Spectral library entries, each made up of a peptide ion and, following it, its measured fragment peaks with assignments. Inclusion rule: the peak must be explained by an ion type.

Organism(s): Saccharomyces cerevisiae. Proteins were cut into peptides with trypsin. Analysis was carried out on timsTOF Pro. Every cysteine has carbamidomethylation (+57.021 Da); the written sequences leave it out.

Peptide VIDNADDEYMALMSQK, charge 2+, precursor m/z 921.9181
213.1580;0.011 b2
275.1676;0.011 y2
301.1141;0.020 internal-DNA
328.1868;0.038 b3
362.2020;0.132 y3
414.1964;0.011 internal-IDNA
414.2319;0.012 a4
416.1387;0.024 internal-DNAD
442.2284;0.038 b4
485.2696;0.025 a5
493.2416;0.140 y4
496.2397;0.030 b5-NH3
513.2645;0.099 b5
606.3256;0.109 y5
628.2906;0.059 b6
677.3628;0.106 y6
726.2896;0.028 b7-NH3
743.3162;0.046 b7
808.4044;0.083 y7
872.3634;0.047 b8
953.4606;0.034 y8-H2O
971.4643;0.063 y8
1017.4059;0.020 b9-H2O
1035.4258;0.020 b9
1100.5034;0.028 y9
1330.5642;0.028 y11
1515.6416;0.028 y13
1613.6567;0.026 y14-NH3
1630.6632;0.069 y14
1743.7322;0.058 y15
1842.8210;1.000 p
Est. probability: 99%

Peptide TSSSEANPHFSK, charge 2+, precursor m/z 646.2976
258.1103;0.135 b3-H2O
345.1401;0.100 b4-H2O
349.1589;0.023 internal-NPH
381.2128;0.101 y3
469.2189;0.025 internal-PHFS
545.2183;0.057 b6-H2O
563.2289;0.040 b6
587.2590;0.020 y11-NH3++
615.3230;0.250 y5
677.2680;0.036 b7
712.3361;0.017 y6-NH3
729.3600;0.138 y6
783.3796;0.025 y7-NH3
800.4013;0.189 y7
929.4496;0.066 y8
1016.4759;0.176 y9
1085.4949;0.145 y10-H2O
1103.5072;0.317 y10
1190.5372;0.224 y11
1291.5884;1.000 p
Est. probability: 99%

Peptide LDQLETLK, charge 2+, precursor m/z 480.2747
201.1237;0.039 a2
229.1180;0.024 b2
243.1359;0.028 internal-LE
260.1966;0.035 y2
343.2307;0.025 y3-H2O
357.1764;0.137 b3
361.2421;0.049 y3
423.7345;0.023 y7++
472.2799;0.031 y4-H2O
486.2182;0.097 internal-DQLE
490.2888;0.371 y4
603.3699;0.444 y5
682.3388;0.070 b6-H2O
700.3492;0.027 b6
713.4177;0.074 y6-H2O
714.4062;0.505 y6-NH3
731.4303;0.584 y6
829.4259;0.105 y7-NH3
846.4560;1.000 y7
Est. probability: 99%

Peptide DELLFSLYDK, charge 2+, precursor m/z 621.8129
244.1287;0.031 y2-H2O
245.0753;0.168 b2
340.1544;0.037 b3-H2O
348.1895;0.044 internal-LFS
358.1592;0.328 b3
386.6923;0.027 y6++
425.1976;0.136 y3
538.2764;0.059 y4
625.3170;0.232 y5
687.3314;0.032 b6-H2O
772.3849;1.000 y6
885.4686;0.362 y7
998.5450;0.252 y8
Est. probability: 99%